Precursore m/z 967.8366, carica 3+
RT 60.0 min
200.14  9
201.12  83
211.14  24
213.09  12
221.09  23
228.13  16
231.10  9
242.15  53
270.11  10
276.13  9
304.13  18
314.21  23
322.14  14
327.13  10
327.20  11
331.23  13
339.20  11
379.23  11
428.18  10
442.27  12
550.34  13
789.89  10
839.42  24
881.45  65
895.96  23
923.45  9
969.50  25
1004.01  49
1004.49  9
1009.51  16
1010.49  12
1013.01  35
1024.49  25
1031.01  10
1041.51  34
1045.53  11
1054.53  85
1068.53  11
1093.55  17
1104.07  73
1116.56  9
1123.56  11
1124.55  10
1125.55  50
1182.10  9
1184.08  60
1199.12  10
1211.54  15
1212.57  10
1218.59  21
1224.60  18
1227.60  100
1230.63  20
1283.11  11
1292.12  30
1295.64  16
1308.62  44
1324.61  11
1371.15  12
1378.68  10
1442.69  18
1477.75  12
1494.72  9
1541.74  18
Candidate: TVLQPLPAPDNTIVM[Oxidation]ATVTEEDKQFK
Match confidence: 0.99
Chemical formula: C128H209N31O43S | Calculated monoisotopic mass: 2900.4841 Da | Precursor error: +1.3 ppm | Bond coverage: 14 of 25 | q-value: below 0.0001 | Protein: 60S ribosomal protein L13 (PTTT1_LOCUS20560, A0A8J9X4C2) | Organism: Phaeodactylum tricornutum | Measured neutral mass: 2900.488 Da
Peak annotations: 201.12: b2, 314.21: b3, 327.13: int. PDN, 339.20: int. LQP, 379.23: int. PLPA, 428.18: int. PDNT, 442.27: b4, 550.34: y4, 923.45: y7, 1009.51: y18-CH4SO(2+), 1024.49: y8, 1041.51: y18(2+), 1068.53: y19-NH3(2+), 1093.55: y20-CH4SO(2+), 1116.56: y20-H2O(2+), 1123.56: y9, 1125.55: y20(2+), 1182.10: y21(2+), 1224.60: y10, 1230.63: y22(2+), 1295.64: y11, 1378.68: y12-CH4SO, 1442.69: y12, 1477.75: y13-CH4SO, 1541.74: y13

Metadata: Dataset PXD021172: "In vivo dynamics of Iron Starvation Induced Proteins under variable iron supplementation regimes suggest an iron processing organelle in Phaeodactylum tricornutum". Source species: Phaeodactylum tricornutum. Conditions of this sample: material: cells. The proteins underwent trypsin digestion. The experiment used Q Exactive Plus as its mass spectrometer.